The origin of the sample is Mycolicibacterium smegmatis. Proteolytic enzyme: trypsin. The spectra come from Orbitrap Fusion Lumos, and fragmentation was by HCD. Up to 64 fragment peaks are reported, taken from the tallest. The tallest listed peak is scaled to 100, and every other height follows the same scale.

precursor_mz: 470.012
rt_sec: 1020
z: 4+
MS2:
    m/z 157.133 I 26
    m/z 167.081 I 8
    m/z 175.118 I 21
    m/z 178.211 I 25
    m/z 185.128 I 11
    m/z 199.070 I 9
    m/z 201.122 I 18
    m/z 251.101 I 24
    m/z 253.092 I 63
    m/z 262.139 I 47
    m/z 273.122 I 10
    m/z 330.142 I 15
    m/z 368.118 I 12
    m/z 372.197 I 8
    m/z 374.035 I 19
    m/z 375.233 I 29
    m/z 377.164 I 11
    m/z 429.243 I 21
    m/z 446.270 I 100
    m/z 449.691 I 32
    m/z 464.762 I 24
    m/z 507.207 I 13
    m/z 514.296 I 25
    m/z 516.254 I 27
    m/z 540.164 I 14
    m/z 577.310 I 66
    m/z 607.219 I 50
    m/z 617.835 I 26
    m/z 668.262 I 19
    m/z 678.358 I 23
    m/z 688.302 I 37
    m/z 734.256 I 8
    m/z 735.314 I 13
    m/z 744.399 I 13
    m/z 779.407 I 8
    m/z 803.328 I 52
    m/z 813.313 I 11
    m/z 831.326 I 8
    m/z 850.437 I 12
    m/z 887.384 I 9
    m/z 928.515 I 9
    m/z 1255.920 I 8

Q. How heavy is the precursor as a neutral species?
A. Multiplying (m/z − 1.00728) by 4 gives a neutral mass of 1876.019 Da.

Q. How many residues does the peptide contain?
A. The peptide is 19 residues long.

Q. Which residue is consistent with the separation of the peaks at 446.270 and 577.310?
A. Gap 131.040: methionine (M), residue mass 131.040.

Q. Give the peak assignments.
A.
ion	m/z
a2	157.13
y1	175.12
b2	185.13
y3	375.23
b9^2	429.24
y4	446.27
b10^2	464.76
b11^2	514.30
y5	577.31
y6	678.36
y7	779.41
y8	850.44
b10	928.52

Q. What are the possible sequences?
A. ALKKGSGSQAVATTMATVR - firm

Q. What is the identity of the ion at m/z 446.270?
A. Identity of m/z 446.270: y4 - the last 4 residues (ATVR), charge 1+.

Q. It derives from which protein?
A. Pyruvate dehydrogenase E1 component (aceE, A0R0B0), residues 516 to 534.

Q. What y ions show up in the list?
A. y1, y3, y4, y5, y6, y7 and y8.